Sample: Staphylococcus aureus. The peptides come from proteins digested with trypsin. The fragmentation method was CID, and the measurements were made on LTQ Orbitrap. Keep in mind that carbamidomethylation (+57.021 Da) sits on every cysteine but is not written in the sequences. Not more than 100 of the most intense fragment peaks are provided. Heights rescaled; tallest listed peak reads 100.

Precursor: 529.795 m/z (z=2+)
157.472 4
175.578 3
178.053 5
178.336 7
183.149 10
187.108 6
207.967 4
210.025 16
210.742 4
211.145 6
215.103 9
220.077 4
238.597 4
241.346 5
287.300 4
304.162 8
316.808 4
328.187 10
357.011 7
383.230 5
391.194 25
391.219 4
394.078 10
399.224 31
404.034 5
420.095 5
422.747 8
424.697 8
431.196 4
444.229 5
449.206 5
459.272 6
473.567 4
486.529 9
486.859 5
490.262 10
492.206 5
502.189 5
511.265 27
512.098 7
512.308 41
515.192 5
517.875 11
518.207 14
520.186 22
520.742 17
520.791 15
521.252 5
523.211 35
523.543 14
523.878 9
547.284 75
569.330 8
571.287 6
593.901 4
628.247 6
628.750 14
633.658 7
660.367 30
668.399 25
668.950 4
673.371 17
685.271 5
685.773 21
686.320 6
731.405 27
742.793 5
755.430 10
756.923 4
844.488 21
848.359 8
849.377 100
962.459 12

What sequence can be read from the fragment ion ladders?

The precursor at m/z 529.795 with charge 2+ has a neutral mass of 1057.575 Da.

The y series is read from the C-terminus and starts from water plus a proton (19.018):
y2 304.162: +285.144 = possibly E + R, or V + W (order not shown)
y3 391.194: +87.032 = S
y4 490.262: +99.068 = V
y5 547.284: +57.022 = G
y6 660.367: +113.083 = L/I
y7 731.405: +71.038 = A
y8 844.488: +113.083 = L/I
The whole peptide (MH+) lies 214.09 above the last y ion, matching possibly D + V (order not shown)

In the b series, reading runs from the N-terminus and begins at a proton (1.007):
b2 215.103: +214.096 = possibly D + V (order not shown)
b3 328.187: +113.084 = L/I
b4 399.224: +71.037 = A
b5 512.308: +113.084 = L/I
b6 569.330: +57.022 = G
b7 668.399: +99.069 = V
b8 755.430: +87.031 = S
What remains between the final b ion and the whole peptide (MH+, less water)? 285.14 = possibly E + R, or V + W (order not shown)

The steps fix <gap 214.096>LALGVS<gap 285.144>, where a mass stands for residues that they leave open. L stands for leucine or isoleucine, which have the same mass.

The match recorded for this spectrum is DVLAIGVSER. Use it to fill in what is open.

- DV: calculated 214.095, observed 214.096
- ER: calculated 285.144, observed 285.144
The whole peptide comes to 1057.577 Da, against 1057.575 measured.

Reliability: very high
Peak labels: {"y2": 304.16, "y3": 391.19, "y4": 490.26, "y5": 547.28, "y6": 660.37, "y7": 731.41, "y8": 844.49, "y8++": 422.75, "b2": 215.10, "b3": 328.19, "b4": 399.22, "b5": 512.31, "b6": 569.33, "b7": 668.40, "b8": 755.43, "a2": 187.11, "precursor-H2O++": 520.79}